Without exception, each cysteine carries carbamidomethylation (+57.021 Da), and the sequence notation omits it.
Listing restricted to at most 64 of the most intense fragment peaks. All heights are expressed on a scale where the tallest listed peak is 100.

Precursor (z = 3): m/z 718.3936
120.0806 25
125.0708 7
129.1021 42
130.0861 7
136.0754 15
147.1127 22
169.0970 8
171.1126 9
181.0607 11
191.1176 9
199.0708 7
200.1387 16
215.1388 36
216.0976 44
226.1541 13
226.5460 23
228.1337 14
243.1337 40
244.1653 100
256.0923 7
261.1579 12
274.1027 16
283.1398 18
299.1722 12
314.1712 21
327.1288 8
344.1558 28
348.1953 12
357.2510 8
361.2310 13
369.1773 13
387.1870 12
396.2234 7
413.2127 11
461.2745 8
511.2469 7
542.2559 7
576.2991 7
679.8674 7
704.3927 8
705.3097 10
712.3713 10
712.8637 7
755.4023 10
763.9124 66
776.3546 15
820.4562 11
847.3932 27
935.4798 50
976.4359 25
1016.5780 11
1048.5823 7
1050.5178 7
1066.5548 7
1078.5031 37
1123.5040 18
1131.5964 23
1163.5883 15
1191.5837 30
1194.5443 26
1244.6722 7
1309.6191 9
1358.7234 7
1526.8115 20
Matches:
1) SQQVALPANIDAQLKDISNK	0.99
Error: +4.7 ppm; Explained intensity: 38%; Cleavages seen: 13 of 19; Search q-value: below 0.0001; Protein's organism: Fervidobacterium pennivorans; Neutral mass: 2152.159 Da; Specificity: one end was not made by the enzyme; Order not shown by the fragments: S1-Q2, V4-A5, P7-A8, A12-L14, I17-S18
Explained peaks: 147.1127 is y1 | 261.1579 is y2 | 461.2745 is y4 | 576.2991 is y5 | 704.3927 is y6 | 1016.5780 is y9 | 1131.5964 is y10 | 1244.6722 is y11 | 1358.7234 is y12 | 679.8674 is y12++ | 1526.8115 is y14 | 763.9124 is y14++ | 820.4562 is y15++ | 216.0976 is b2 | 344.1558 is b3 | 129.1021 is y1-H2O | 130.0861 is y1-NH3 | 755.4023 is y14-NH3++ | 199.0708 is b2-NH3 | 327.1288 is b3-NH3 | 1191.5837 is b12-NH3 | 283.1398 is internal-PAN | 299.1722 is internal-QVA | 396.2234 is internal-LPAN | 511.2469 is internal-PANID

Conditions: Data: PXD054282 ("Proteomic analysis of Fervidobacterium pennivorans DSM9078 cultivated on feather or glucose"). The biological source of the sample is Fervidobacterium pennivorans DSM 9078. Sample conditions: strain: DSM 9078; genome: CP003260. Cleavage enzyme: trypsin. Acquisition instrument: Orbitrap Exploris 480.